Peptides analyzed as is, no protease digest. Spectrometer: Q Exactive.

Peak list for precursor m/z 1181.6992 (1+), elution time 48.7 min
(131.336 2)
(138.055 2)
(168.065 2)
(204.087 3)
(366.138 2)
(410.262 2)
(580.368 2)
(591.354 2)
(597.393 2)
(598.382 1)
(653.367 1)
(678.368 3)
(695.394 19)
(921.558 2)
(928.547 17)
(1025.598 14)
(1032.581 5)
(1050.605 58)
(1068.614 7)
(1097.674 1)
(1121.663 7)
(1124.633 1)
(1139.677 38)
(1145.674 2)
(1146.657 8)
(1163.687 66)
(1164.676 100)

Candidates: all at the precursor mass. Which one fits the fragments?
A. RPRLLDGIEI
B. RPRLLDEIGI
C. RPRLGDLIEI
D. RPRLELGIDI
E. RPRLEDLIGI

C, sequence RPRLGDLIEI.

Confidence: 99%
Assignments:
mz,ion
928.547,y8
1025.598,y9
410.262,b3
580.368,b5
695.394,b6
921.558,b8
1050.605,b9
678.368,b6-NH3
1163.687,p-H2O
1164.676,p-NH3